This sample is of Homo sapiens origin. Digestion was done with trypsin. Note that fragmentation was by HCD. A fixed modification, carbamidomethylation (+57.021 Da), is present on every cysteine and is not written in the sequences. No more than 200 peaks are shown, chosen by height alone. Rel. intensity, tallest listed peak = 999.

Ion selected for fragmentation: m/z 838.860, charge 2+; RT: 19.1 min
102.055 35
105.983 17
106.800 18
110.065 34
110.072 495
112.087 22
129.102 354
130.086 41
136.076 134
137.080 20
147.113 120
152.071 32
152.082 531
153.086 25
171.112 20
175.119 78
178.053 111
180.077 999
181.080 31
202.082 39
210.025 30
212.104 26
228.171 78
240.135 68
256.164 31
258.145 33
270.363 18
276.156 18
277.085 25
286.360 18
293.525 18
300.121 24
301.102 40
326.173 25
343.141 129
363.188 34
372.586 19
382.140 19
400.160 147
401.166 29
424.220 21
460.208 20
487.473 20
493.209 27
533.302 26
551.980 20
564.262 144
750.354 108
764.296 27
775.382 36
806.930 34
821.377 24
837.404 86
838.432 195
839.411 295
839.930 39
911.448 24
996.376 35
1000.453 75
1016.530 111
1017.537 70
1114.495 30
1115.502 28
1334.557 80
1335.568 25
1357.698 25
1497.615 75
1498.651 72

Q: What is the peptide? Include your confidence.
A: (+42.01)-HYGYNSYSVSNSEK - 0.99

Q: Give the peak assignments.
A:
| m/z | ion |
|---|---|
| 147.113 | y1 |
| 276.156 | y2 |
| 363.188 | y3 |
| 564.262 | y5 |
| 750.354 | y7 |
| 1000.453 | y9 |
| 1114.495 | y10 |
| 180.077 | b1 |
| 343.141 | b2 |
| 400.160 | b3 |
| 764.296 | b6 |
| 129.102 | y1-H2O |
| 130.086 | y1-NH3 |
| 258.145 | y2-H2O |
| 460.208 | y4-NH3 |
| 996.376 | b8-H2O |
| 152.082 | a1 |
| 202.082 | internal NS |
| 102.055 | imm(E) |
| 110.072 | imm(H) |
| 136.076 | imm(Y) |
| 137.080 | imm(Y) isotope |
| 153.086 | a1 isotope |
| 181.080 | b1 isotope |
| 401.166 | b3 isotope |
| 1115.502 | y10 isotope |